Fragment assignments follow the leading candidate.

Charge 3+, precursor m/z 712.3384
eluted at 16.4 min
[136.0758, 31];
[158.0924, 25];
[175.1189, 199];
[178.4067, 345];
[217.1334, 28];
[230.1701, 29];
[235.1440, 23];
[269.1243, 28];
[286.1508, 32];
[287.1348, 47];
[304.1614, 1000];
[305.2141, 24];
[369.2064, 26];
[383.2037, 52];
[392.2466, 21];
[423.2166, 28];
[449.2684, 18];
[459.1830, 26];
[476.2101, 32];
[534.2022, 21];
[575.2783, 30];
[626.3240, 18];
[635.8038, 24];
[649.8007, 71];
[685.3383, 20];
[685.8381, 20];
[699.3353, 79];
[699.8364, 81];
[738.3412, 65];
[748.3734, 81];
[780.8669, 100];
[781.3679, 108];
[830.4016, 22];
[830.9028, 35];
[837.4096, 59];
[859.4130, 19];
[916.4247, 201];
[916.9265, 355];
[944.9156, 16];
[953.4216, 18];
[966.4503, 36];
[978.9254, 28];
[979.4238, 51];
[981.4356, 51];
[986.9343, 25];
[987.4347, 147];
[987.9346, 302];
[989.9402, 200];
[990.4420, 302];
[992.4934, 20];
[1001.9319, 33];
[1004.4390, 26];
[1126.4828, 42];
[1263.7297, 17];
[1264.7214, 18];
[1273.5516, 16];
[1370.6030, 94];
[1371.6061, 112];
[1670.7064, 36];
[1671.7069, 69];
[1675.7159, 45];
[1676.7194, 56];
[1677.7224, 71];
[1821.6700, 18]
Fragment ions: 175.1189 [y1+] | 304.1614 [y2+] | 476.2101 [y4+] | 575.2783 [y5+] | 738.3412 [y6+] | 837.4096 [y7+] | 966.4503 [y8+] | 1126.4828 [y9+] | 1273.5516 [y10+] | 1370.6030 [y11+] | 392.2466 [b1+] | 449.2684 [b2+] | 383.2037 [b4++] | 649.8007 [b8++] | 699.3353 [b9++] | 780.8669 [b10++] | 830.4016 [b11++] | 916.4247 [b13++] | 158.0924 [y1-NH3+] | 286.1508 [y2-H2O+] | 287.1348 [y2-NH3+] | 459.1830 [y4-NH3+] | 748.3734 [b4-NH3+] | 423.2166 [b5-NH3++] | 992.4934 [b6-NH3+] | 534.2022 [internal PFC(+57.02)E] | 136.0758 [imm(Y)] | 305.2141 [cleaved tag] | 699.8364 [b9++ M+1] | 781.3679 [b10++ M+1] | 830.9028 [b11++ M+1] | 916.9265 [b13++ M+1] | 1371.6061 [y11+ M+1]
Possible sequences:
1. (+304.21)-SGC(+57.02)RPFC(+57.02)EVYVGDER (confidence 99%)
Chemical formula: C84[13C]7H140N24[15N]2O29S2
Monoisotopic mass: 2133.9896 Da
Intensity explained: 60%
Cleavages seen: 12 of 14
From protein: Cyclin-G-associated kinase (GAK, O14976)

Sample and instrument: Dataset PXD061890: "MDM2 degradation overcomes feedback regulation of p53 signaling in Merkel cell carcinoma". The specimen is from Homo sapiens. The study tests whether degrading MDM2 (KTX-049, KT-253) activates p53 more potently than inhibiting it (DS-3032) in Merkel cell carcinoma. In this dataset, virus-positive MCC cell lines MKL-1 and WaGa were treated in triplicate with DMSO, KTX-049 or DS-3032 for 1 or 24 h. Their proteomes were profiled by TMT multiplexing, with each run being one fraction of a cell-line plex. Proteolytic enzyme: trypsin. Acquired on Orbitrap Fusion Lumos with HCD.